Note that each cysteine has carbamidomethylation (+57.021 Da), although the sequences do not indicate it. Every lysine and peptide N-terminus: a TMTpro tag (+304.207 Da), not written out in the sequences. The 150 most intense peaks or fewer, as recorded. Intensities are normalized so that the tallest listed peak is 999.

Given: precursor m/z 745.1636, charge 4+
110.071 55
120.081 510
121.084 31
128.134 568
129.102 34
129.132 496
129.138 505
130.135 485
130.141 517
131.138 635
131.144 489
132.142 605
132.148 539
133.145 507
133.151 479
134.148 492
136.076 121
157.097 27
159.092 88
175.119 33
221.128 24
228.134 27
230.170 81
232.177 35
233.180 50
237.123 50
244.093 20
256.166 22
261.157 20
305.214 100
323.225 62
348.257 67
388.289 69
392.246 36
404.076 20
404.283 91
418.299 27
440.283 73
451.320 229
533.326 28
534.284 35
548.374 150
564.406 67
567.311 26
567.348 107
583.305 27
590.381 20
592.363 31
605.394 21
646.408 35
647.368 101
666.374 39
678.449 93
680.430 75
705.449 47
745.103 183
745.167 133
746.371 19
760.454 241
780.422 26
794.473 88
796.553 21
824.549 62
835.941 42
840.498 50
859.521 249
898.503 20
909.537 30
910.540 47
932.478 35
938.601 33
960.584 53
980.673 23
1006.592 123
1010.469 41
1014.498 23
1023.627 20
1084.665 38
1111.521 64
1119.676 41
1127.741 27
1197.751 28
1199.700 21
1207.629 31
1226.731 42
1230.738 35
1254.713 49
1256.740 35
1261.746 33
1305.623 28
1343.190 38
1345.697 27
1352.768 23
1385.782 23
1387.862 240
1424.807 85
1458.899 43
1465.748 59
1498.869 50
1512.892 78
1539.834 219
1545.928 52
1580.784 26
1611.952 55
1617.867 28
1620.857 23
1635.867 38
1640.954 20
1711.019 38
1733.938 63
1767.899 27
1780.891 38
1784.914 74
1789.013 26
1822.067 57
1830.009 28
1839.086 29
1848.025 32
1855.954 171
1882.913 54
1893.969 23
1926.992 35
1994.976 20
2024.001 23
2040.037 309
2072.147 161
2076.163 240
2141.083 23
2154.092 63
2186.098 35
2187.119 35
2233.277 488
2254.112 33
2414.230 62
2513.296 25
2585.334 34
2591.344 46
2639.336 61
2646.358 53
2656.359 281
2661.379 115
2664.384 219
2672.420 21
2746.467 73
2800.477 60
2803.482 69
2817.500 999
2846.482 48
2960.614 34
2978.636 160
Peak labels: 120.081 imm F, 121.084 imm F iso1, 128.134 tag reporter, 129.132 tag reporter, 129.138 tag reporter, 130.135 tag reporter, 130.141 tag reporter, 131.138 tag reporter, 131.144 tag reporter, 132.142 tag reporter, 132.148 tag reporter, 133.145 tag reporter, 133.151 tag reporter, 134.148 tag reporter, 136.076 imm Y, 305.214 tag ion, 392.246 b1, 451.320 y1, 564.406 y2, 678.449 y3, 745.167 precursor++++, 796.553 a2, 824.549 b2, 938.601 y5, 1084.665 b4, 1197.751 b5, 1207.629 b15++, 1465.748 y9, 1512.892 b8, 1580.784 y10, 1640.954 b9, 1780.891 y12, 1893.969 y13, 2040.037 b12, 2154.092 y15, 2414.230 b15
Likeliest peptide: SKPYLTVDQMMDFINLK with a sodium ion in place of a proton (+21.982 Da) (unlocalised)
Probability: 90%
Taxon: Rattus norvegicus

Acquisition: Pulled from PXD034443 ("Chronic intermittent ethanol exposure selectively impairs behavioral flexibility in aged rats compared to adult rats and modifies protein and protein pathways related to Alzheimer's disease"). The sample was obtained from Rattus norvegicus. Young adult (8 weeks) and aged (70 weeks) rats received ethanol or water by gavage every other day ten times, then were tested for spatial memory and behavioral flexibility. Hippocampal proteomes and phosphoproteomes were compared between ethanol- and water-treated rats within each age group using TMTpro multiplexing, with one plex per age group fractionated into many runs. Experimental condition: material: hippocampus; time: aged (70 weeks old at start); tmt mix: ethanol gavage and water gavage rats; fraction: 18. Digested with trypsin. The instrument used was Q Exactive HF.